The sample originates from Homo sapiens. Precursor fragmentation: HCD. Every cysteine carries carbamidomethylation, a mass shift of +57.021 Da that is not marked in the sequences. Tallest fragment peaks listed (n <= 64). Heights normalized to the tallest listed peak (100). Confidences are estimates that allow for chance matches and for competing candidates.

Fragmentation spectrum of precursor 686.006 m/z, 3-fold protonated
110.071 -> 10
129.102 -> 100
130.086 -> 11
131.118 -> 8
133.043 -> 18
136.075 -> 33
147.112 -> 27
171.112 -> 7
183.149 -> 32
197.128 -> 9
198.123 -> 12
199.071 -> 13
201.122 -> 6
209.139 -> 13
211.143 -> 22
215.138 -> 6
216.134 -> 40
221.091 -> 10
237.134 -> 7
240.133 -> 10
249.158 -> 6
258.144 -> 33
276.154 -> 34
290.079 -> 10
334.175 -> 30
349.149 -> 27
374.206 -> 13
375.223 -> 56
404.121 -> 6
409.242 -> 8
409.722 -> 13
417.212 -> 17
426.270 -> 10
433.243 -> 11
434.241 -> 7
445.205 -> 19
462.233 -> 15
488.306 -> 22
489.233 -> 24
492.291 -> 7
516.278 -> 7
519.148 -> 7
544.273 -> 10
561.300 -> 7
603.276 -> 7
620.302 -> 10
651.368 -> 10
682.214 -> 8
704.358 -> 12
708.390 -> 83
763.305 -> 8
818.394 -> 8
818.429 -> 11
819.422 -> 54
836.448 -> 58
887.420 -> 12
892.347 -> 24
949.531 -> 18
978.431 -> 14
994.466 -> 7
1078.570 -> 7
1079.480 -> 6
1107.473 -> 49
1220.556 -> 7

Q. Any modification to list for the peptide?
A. The answer is no.

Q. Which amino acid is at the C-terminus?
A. K (lysine).

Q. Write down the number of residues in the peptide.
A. 18 amino acid residues.

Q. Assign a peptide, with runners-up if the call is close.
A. SKPIYDGGCEIQGYIVEK (confidence 99%)

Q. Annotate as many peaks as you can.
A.
mz,ion
129.10,y(1)-H2O
130.09,y(1)-NH3
133.04,imm(C(cam))
136.08,imm(Y)
147.11,y(1)
183.15,int PI-CO
198.12,b(2)-H2O
211.14,int PI
216.13,b(2)
221.09,int GY
258.14,y(2)-H2O
276.15,y(2)
290.08,int CE
334.18,int GYI
349.15,int QGY
374.21,int PIY
375.22,y(3)
404.12,int GGCE
409.24,b(4)-NH3
409.72,y(7)-H2O^2
426.27,b(4)
433.24,int GYIV
462.23,int IQGY
488.31,y(4)
489.23,int PIYD
603.28,int PIYDGG
651.37,y(5)
704.36,b(6)
708.39,y(6)
818.39,b(8)
819.42,y(7)-NH3
836.45,y(7)
949.53,y(8)
978.43,b(9)
1078.57,y(9)
1079.48,a(10)
1107.47,b(10)
1220.56,b(11)

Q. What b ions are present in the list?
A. b2, b4, b6, b8, b9, b10 and b11.

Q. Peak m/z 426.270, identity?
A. m/z 426.270 = b(4); the first 4 residues (SKPI), charge 1+.

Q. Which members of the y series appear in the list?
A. y1, y2, y3, y4, y5, y6, y7, y8 and y9.